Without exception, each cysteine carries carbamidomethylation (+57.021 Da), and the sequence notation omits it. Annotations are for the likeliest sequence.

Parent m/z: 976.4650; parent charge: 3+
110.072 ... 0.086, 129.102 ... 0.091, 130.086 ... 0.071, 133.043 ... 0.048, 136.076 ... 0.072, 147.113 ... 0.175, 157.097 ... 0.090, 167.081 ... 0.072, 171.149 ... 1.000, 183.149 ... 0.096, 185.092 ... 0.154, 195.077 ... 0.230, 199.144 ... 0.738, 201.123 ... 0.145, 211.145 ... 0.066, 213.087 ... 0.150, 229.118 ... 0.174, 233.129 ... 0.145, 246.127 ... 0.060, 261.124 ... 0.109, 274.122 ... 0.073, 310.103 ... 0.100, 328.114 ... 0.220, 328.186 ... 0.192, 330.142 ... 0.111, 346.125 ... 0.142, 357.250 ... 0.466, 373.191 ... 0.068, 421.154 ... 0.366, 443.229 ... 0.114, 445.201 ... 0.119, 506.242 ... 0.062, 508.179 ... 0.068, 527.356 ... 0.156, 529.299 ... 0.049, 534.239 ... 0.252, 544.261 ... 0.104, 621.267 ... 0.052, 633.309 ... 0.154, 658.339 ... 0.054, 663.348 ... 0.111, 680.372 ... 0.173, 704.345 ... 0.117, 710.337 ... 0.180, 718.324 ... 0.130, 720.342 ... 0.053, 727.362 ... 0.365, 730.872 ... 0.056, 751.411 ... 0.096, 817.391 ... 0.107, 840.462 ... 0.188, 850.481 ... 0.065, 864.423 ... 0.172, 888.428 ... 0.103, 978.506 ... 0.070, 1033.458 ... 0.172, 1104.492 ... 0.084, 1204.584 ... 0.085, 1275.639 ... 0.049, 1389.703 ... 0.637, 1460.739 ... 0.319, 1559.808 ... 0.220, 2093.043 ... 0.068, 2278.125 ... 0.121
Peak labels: 147.113 (y1 +K) | 357.250 (y3 +PI) | 529.299 (y5 +GD) | 658.339 (y6 +E) | 199.144 (b2 +VV) | 328.186 (b3 +E) | 544.261 (b5 +TD) | 129.102 (y1-H2O) | 130.086 (y1-NH3) | 710.337 (b7-H2O) | 171.149 (a2) | 328.114 (ETD-H2O internal) | 346.125 (ETD internal) | 373.191 (CIV internal) | 421.154 (PYC internal) | 534.239 (PYCI internal) | 633.309 (PYCIV internal) | 663.348 (PDTVIH internal) | 718.324 (PSPYCI internal) | 720.342 (PYCIVS internal) | 110.072 (Imm-H) | 133.043 (Imm-C(cam)) | 136.076 (Imm-Y)
Candidate peptides:
- VVETDPSPYCIVSPDTVIHCEGDPIK	0.90
Monoisotopic mass: 2926.3729 Da | Precursor mass error: +0.1 ppm | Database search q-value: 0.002 | Organism: Trichoplusia ni

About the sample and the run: Species in the dataset: Spodoptera frugiperda and Trichoplusia ni. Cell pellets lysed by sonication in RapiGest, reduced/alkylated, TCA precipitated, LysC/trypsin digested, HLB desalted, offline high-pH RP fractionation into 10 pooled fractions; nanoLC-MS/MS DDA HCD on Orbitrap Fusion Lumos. The sample: strain: Sf21; material: cells; extract: tryptic peptides, high pH reversed-phase prefractionated; method: MaxQuant Andromeda peak list, HCD FTMS. Protein digestion was performed with trypsin. Fragment m/z values are singly charged equivalents where a charge could be assigned, and as recorded otherwise.